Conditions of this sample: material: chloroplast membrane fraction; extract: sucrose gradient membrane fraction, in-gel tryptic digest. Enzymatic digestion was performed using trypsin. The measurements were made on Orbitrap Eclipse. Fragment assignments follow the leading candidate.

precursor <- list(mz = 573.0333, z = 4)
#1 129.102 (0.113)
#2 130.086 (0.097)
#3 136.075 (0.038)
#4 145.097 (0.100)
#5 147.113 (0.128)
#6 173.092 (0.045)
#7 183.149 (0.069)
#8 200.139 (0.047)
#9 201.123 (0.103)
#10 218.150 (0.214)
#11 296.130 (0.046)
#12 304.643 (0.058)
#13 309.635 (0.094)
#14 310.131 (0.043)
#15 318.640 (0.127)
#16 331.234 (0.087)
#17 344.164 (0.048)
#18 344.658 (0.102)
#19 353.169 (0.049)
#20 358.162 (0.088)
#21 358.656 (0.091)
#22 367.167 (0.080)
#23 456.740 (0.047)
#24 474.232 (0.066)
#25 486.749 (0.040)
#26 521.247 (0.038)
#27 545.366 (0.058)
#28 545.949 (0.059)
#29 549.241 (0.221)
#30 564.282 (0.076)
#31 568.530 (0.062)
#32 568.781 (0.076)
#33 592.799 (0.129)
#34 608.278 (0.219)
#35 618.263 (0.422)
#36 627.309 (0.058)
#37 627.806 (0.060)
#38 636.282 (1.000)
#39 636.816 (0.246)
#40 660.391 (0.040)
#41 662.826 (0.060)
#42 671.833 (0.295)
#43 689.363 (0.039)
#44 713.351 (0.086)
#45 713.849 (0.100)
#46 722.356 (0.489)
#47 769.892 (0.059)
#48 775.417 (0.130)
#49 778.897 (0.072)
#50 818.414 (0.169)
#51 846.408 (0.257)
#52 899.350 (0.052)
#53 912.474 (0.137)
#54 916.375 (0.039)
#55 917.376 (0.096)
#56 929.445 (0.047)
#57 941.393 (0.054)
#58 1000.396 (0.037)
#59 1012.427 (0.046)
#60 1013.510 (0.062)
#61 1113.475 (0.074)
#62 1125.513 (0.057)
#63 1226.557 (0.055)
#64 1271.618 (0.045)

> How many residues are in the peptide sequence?
The peptide is 21 residues long.

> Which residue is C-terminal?
K (lysine).

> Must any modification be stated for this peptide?
No, none.

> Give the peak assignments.
| m/z | ion |
|---|---|
| 129.102 | y1-H2O |
| 130.086 | y1-NH3 |
| 136.075 | imm. Y |
| 145.097 | internal TA-CO |
| 147.113 | y1 |
| 173.092 | internal TA |
| 200.139 | y2-H2O |
| 201.123 | y2-NH3 |
| 218.150 | y2 |
| 309.635 | b5-H2O++ |
| 318.640 | b5++ |
| 331.234 | y3 |
| 358.162 | b6-H2O++ |
| 358.656 | b6-NH3++ |
| 367.167 | b6++ |
| 456.740 | y8++ |
| 474.232 | b8++ |
| 521.247 | a4 |
| 545.366 | y5 |
| 549.241 | b4 |
| 564.282 | y10++ |
| 568.530 | precursor-H2O++++ |
| 568.781 | precursor-NH3++++ |
| 592.799 | y11++ |
| 618.263 | b5-H2O |
| 627.309 | y12-H2O++ |
| 627.806 | y12-NH3++ |
| 660.391 | y6 |
| 662.826 | y13-H2O++ |
| 671.833 | y13++ |
| 713.351 | y14-H2O++ |
| 713.849 | y14-NH3++ |
| 722.356 | y14++ |
| 769.892 | y15-H2O++ |
| 775.417 | y7 |
| 778.897 | y15++ |
| 818.414 | y16-H2O++ |
| 846.408 | b7 |
| 912.474 | y8 |
| 929.445 | b8-H2O |
| 1271.618 | y12 |

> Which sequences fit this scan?
1. DRYNSPLTASGNTHDDTLLAK [firm, 99%]